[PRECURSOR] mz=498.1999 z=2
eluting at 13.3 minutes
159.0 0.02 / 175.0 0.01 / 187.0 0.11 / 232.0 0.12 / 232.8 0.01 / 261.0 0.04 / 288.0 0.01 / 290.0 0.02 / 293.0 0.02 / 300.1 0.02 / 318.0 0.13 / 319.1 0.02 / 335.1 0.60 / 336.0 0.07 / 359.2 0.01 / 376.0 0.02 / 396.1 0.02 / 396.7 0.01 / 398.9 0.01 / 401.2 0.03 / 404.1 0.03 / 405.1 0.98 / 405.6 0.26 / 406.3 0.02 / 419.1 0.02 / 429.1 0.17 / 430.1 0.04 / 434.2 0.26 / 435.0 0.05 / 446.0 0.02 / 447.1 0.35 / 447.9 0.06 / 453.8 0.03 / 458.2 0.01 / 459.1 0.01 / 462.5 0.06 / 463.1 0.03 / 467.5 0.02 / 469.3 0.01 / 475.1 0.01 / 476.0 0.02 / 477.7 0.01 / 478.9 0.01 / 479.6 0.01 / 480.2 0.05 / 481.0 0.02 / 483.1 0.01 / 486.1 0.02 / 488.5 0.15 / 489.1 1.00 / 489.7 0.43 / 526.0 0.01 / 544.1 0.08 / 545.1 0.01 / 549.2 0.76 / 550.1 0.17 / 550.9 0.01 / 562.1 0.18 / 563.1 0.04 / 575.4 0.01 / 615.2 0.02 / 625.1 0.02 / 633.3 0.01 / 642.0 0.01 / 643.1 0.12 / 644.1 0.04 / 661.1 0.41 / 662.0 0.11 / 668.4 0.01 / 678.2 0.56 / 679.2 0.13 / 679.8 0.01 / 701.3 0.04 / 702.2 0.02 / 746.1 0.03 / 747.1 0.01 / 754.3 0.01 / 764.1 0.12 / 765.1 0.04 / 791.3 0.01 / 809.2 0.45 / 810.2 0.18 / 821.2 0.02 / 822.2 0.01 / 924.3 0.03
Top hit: ADMEDVCGR - 99%
Modified residues: none | Formula: C37H62N12O16S2 | Intensity explained: 81% | Bonds covered: 8 of 8 | Measured neutral mass: 994.385 Da | Specificity: one end was not made by the enzyme | Residues the ladder does not order: none
Annotation:
  489.1 parent-H2O++
  405.1 y(7)++
  549.2 y(5)
  335.1 y(3)
  678.2 y(6)
  809.2 y(7)
  661.1 b(6)
  447.1 b(4)
  434.2 y(4)
  562.1 b(5)
  810.2 y(7) isotope
  550.1 y(5) isotope
  429.1 b(4)-H2O
  679.2 y(6) isotope
  318.0 b(3)
  643.1 b(6)-H2O
  232.0 y(2)
  764.1 b(7)
  662.0 b(6) isotope
  187.0 b(2)
  544.1 b(5)-H2O
  447.9 b(4) isotope
  435.0 y(4) isotope
  644.1 b(6)-H2O isotope
  430.1 b(4)-H2O isotope
  765.1 b(7) isotope
  563.1 b(5) isotope
  746.1 b(7)-H2O
  924.3 y(8)
  419.1 a(4)
  300.1 b(3)-H2O
  821.2 b(8)
  159.0 a(2)
  545.1 b(5)-H2O isotope
  747.1 b(7)-H2O isotope
  822.2 b(8) isotope

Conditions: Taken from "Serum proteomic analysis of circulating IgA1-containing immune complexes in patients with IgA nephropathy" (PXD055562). The sample is from Homo sapiens. Digestion of the proteins employed trypsin. Data acquired on LTQ Orbitrap Velos. Fragments were measured at unit resolution, so match them within 0.5 m/z.